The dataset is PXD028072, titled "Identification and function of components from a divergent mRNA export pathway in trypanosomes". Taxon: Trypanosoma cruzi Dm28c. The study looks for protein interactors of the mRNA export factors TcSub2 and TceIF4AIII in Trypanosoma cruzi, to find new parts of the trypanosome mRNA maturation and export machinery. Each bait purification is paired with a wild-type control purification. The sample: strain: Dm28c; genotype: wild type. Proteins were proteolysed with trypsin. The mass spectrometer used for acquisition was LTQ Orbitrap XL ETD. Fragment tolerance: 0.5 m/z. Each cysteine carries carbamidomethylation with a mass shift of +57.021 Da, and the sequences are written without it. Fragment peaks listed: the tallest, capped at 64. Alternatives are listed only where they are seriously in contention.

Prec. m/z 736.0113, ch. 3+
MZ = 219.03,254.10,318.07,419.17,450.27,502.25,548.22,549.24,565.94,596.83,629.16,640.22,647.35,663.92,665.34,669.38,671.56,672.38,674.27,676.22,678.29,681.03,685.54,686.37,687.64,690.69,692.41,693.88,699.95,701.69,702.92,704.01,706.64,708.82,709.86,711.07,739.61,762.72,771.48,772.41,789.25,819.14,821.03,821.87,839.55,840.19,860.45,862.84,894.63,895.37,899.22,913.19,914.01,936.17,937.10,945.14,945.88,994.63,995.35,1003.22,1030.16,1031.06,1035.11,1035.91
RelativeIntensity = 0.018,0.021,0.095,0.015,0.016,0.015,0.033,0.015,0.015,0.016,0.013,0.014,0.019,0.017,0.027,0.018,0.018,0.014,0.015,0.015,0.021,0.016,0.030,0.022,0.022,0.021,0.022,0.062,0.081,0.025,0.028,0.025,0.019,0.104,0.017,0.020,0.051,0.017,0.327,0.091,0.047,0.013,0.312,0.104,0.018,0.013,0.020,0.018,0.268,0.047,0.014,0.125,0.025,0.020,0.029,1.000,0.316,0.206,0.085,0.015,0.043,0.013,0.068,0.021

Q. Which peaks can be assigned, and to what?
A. b3 318.07 | b5-H2O 548.22 | b5-H2O isotope 549.24 | b6 665.34 | y12^2+ 771.48 | y13^2+ 821.03 | y14^2+ 894.63 | y15^2+ 945.14 | y16^2+ 994.63 | y7 995.35 | y17^2+ 1030.16

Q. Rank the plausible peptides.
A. M[Oxidation]AVTFVGNNTCIQEM[Oxidation]FRR [99%]

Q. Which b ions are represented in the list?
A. b3 and b6.

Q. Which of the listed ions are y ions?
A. y7, y12, y13, y14, y15, y16 and y17.